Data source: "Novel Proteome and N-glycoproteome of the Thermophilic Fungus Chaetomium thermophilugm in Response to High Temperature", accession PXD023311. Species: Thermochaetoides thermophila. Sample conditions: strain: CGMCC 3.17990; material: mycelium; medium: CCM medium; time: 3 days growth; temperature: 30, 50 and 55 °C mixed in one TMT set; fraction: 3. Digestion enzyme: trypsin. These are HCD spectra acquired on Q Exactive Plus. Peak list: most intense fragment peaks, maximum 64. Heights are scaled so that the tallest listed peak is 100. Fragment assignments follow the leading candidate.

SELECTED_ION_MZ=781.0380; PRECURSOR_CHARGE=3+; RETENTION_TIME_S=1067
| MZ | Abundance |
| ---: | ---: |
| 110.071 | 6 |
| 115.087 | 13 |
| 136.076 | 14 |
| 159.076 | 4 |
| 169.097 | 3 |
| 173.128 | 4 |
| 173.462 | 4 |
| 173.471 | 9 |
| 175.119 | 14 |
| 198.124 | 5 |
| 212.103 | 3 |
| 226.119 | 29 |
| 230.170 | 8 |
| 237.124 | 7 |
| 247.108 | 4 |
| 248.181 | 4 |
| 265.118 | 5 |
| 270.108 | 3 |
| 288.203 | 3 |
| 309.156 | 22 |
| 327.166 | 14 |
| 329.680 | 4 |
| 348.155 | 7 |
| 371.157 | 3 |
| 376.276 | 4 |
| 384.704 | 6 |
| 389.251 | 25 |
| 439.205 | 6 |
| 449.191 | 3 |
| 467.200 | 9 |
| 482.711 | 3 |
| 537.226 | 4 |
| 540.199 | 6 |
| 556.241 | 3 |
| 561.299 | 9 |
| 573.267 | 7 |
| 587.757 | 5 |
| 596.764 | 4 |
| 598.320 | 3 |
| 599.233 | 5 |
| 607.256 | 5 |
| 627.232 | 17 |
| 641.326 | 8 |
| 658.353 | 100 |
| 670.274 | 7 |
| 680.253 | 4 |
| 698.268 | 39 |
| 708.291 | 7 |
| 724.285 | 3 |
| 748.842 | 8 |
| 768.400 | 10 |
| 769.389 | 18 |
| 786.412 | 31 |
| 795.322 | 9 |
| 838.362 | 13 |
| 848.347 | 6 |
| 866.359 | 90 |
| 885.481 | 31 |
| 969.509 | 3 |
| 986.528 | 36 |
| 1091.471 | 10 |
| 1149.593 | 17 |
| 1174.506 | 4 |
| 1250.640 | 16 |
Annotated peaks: 658.353 [y6] | 866.359 [b10] | 698.268 [b8] | 986.528 [y9] | 786.412 [y7] | 885.481 [y8] | 226.119 [internal PQ] | 389.251 [y3] | 309.156 [internal PQT-H2O] | 769.389 [y7-NH3] | 1149.593 [y10] | 627.232 [b7] | 1250.640 [y11] | 136.076 [immonium Y] | 327.166 [internal PQT] | 175.119 [y1] | 838.362 [a10] | 1091.471 [b12] | 768.400 [y7-H2O] | 467.200 [b6] | 795.322 [b9] | 561.299 [y5] | 641.326 [y6-NH3] | 237.124 [internal TY-CO] | 670.274 [a8] | 848.347 [b10-H2O] | 439.205 [a6] | 110.071 [immonium H] | 384.704 [y7-H2O²⁺] | 198.124 [internal PQ-CO] | 265.118 [internal TY] | 599.233 [a7] | 587.757 [b13-H2O²⁺] | 596.764 [b13²⁺] | 159.076 [b2] | 329.680 [y6²⁺] | 1174.506 [b13-H2O] | 247.108 [internal TY-H2O] | 680.253 [b8-H2O] | 169.097 [internal AP] | 371.157 [internal PGDT] | 969.509 [y9-NH3] | 270.108 [internal PGD] | 288.203 [y2] | 449.191 [b6-H2O]
Peptide: SAGGGHC(cam)APAPQTYTVQPGDTLR [99%]
Formula: C98H153N31O34S
Theoretical neutral mass: 2340.0917 Da
Precursor mass error: +0.2 ppm
Bond coverage: 16 of 22
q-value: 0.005
Protein: LysM domain-containing protein (CTHT_0025200, G0S5W8)
Position in protein: 208-230
Species: Chaetomium thermophilum
Precursor neutral mass: 2340.092 Da
Residues whose order the peaks leave open: S1-A2, G3-H6, P11-Q12, G19-D20